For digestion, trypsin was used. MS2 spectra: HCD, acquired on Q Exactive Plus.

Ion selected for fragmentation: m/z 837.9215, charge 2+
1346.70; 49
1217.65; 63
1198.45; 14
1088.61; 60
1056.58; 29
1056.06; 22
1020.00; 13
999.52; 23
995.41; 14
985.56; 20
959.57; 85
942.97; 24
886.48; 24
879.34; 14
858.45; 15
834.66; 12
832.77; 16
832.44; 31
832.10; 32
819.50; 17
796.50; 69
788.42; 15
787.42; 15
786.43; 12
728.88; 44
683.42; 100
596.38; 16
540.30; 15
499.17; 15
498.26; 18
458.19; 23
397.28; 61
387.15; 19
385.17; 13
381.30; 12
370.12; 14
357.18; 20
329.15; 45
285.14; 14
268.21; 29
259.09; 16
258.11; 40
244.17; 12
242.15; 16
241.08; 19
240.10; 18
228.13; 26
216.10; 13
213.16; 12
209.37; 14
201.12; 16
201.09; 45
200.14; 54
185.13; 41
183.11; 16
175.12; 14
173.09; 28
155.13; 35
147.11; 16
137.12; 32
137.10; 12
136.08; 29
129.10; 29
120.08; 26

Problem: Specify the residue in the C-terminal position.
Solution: Residue: lysine (K).

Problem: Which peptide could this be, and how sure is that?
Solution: AEQEEEYISNTLLK[+8.0142] (99%)

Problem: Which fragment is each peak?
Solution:
mz,ion
155.13,y1
268.21,y2
381.30,y3
596.38,y5
683.42,y6
796.50,y7
959.57,y8
1088.61,y9
1217.65,y10
1346.70,y11
201.09,b2
329.15,b3
458.19,b4
879.34,b7
137.12,y1-H2O
728.88,y12-H2O(2+)
173.09,a2
183.11,int(IS-H2O)
201.12,int(IS)
216.10,int(NT)
240.10,int(EQ-H2O)
241.08,int(EE-H2O)
258.11,int(EQ)
259.09,int(EE)
387.15,int(EQE)
136.08,imm. Y

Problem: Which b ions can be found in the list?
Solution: b2, b3, b4 and b7.